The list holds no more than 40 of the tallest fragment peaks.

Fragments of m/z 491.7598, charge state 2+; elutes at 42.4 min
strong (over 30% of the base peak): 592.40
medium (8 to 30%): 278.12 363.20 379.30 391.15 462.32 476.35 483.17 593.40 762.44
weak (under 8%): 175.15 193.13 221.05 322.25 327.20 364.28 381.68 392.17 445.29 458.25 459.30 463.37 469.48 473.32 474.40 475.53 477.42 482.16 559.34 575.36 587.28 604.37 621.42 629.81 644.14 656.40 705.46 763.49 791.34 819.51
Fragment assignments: 175.15 y1, 322.25 y2, 379.30 y3, 592.40 y5, 705.46 y6, 762.44 y7, 819.51 y8, 221.05 b2, 278.12 b3, 391.15 b4, 604.37 b6, 476.35 y4-NH3, 575.36 y5-NH3, 587.28 b6-NH3, 193.13 a2, 363.20 a4, 462.32 a5, 392.17 b4 isotope, 477.42 y4-NH3 isotope, 593.40 y5 isotope, 763.49 y7 isotope
Top hit: YGGIVNGFR (99%)
Molecular formula: C45H67N13O12 | Calculated mass: 981.5032 Da | Mass error: +1.9 ppm | Share of listed intensity explained: 81% | Bond coverage: 7 of 8 | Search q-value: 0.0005 | Stretches of unproven order: V5-N6

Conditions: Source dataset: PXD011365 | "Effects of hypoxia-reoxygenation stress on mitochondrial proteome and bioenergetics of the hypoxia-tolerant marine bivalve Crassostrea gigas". The material is from Magallana gigas. Digestion: trypsin. Note that fragmentation was by CID. Fragment tolerance: 0.5 m/z.